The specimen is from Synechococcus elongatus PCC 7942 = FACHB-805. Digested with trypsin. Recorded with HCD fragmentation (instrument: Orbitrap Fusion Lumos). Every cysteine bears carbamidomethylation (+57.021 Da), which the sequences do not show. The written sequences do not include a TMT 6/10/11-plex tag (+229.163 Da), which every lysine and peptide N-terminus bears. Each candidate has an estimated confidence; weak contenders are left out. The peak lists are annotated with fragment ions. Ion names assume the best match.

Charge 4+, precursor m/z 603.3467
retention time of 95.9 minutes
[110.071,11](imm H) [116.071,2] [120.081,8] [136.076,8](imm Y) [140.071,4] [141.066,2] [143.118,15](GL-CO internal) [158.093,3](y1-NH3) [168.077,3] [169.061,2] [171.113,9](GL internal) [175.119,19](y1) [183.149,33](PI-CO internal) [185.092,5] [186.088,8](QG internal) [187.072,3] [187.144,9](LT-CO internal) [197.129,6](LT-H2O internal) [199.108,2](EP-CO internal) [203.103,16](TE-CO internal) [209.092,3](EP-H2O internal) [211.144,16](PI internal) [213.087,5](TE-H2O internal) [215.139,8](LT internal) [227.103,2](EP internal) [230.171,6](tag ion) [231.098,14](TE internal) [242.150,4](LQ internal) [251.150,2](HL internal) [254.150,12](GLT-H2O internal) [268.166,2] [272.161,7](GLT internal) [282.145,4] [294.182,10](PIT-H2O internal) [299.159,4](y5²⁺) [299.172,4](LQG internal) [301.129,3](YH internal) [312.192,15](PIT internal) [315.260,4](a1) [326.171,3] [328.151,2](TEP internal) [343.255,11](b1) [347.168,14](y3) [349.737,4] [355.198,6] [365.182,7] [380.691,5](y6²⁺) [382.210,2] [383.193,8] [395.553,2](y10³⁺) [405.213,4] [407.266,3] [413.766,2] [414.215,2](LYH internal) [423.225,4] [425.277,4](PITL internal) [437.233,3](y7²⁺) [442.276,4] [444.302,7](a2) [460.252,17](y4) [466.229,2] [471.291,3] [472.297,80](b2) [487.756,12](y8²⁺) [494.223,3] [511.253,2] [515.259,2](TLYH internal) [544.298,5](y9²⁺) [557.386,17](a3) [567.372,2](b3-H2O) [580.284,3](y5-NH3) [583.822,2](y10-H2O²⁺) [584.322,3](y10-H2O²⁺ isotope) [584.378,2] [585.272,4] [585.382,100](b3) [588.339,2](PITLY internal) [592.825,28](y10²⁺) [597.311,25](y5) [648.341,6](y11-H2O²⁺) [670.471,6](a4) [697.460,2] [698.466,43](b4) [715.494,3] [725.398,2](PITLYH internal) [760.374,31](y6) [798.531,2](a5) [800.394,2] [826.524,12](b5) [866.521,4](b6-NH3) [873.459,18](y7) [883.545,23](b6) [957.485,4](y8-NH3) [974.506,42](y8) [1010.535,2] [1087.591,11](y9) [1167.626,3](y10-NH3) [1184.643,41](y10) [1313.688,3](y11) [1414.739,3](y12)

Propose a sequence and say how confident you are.
1. LEILQGLTEPITLYHLGDR, probability 99%

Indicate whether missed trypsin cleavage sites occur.
No site was missed.